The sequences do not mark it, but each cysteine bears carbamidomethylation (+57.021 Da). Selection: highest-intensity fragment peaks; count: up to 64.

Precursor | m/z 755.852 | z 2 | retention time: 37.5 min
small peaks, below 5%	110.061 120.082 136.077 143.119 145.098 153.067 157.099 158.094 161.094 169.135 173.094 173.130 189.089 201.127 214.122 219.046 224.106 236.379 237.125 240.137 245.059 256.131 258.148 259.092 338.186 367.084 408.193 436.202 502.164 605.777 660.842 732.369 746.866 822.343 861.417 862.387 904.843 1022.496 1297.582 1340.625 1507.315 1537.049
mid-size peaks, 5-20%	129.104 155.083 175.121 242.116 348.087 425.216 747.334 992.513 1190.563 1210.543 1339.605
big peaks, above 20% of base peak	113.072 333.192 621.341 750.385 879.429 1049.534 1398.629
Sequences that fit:
* [+42.0106]-ATSCGLEEPVSYR - 99%
Modifications: acetylation on the N-terminus
Chemical formula: C63H99N17O24S
Intensity explained: 51%
From protein: Sperm acrosome membrane-associated protein 4 (SPACA4, Q8TDM5)
Position in protein: 68-80
Observed mass: 1509.689 Da
Matched peaks:
| m/z | ion |
|---|---|
| 175.12 | y1 |
| 338.19 | y2 |
| 425.22 | y3 |
| 621.34 | y5 |
| 750.39 | y6 |
| 879.43 | y7 |
| 992.51 | y8 |
| 1049.53 | y9 |
| 158.09 | y1-NH3 |
| 408.19 | y3-NH3 |
| 732.37 | y6-H2O |
| 861.42 | y7-H2O |
| 747.33 | parent-NH3^2 |
| 161.09 | int. TS-CO |
| 189.09 | int. TS |
| 136.08 | Imm-Y |

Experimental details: Taxon: Homo sapiens. The digesting enzyme was trypsin. For these spectra the fragmentation method was HCD.